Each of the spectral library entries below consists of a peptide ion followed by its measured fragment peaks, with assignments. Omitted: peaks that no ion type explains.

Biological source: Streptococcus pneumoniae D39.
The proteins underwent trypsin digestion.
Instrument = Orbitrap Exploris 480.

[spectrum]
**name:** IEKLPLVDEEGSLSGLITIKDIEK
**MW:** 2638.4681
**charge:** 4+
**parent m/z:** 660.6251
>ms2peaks
183.149		35 int. LP-CO,
211.144		24 int. LP,
215.139		55 a2,
243.135		39 b2,
258.146		20 y2-H2O,
371.230		36 b3,
484.316		49 b4,
581.369		26 b5,
608.855		50 y11++,
609.361		56 y11++ 13C,
632.369		29 y5,
694.441		52 b6,
728.423		24 y6-NH3,
737.431		65 y14++,
801.955		34 y15++,
802.456		36 y15++ 13C,
846.493		100 y7,
923.984		39 y17++,
959.586		54 y8,
1129.679		43 y10,
1216.720		85 y11
Certainty: firm, 99%